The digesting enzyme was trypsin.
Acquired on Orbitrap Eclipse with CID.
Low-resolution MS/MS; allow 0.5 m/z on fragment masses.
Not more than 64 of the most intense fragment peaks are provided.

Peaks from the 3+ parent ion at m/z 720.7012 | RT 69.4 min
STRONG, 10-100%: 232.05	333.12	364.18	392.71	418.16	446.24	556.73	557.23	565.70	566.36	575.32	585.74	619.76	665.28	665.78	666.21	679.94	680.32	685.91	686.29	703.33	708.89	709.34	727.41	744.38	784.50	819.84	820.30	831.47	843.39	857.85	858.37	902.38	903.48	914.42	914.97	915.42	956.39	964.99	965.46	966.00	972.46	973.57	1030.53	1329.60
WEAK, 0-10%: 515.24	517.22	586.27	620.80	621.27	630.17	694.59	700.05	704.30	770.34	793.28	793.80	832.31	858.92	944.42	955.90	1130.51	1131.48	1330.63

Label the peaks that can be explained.
232.05	y2
333.12	y3
446.24	y4
557.23	y5-H2O or y10-H2O(2+)
566.36	y10(2+)
575.32	y5
585.74	y11-H2O(2+)
630.17	b8(2+)
665.28	b9(2+)
686.29	y6-NH3
703.33	y6
704.30	y6 isotope
709.34	y13(2+)
744.38	b3
784.50	b11-H2O(2+)
793.28	b11(2+)
831.47	y7
832.31	y7 isotope
843.39	b4
857.85	b12(2+)
902.38	y8
903.48	y8 isotope
914.42	b13(2+)
944.42	a5
955.90	b14-H2O(2+)
965.46	b14(2+)
972.46	b5
973.57	b5 isotope
1030.53	y9
1130.51	b7
1131.48	y10
1329.60	b9
1330.63	b9 isotope

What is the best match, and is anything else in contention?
{"[TMTpro]-YEFVEGTQAQQELTGR": 0.99}